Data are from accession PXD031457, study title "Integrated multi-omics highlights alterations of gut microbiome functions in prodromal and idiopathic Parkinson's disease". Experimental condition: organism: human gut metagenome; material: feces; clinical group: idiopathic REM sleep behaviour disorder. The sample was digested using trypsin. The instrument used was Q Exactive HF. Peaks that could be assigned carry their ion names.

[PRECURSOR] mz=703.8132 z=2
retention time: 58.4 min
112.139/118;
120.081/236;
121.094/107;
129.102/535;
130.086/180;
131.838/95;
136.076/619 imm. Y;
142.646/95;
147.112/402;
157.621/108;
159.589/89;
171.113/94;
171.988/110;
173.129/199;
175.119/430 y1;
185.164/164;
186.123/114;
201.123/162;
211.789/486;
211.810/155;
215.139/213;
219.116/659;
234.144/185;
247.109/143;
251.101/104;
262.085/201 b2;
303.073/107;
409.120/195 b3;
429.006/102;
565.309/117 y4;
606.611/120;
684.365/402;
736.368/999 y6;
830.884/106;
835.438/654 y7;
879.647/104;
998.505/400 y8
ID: M(+15.99)NM(+15.99)YVGNLNYR (confidence 0.99)
Modifications: oxidation on M1 and oxidation on M3; Elemental formula: C59H91N17O19S2; Monoisotopic mass: 1405.6119 Da; Precursor mass error: -0.0 ppm; Share of listed intensity explained: 39%; Bond coverage: 6 of 10; Residues whose order the peaks leave open: M1-N2, G6-N7, L8-Y10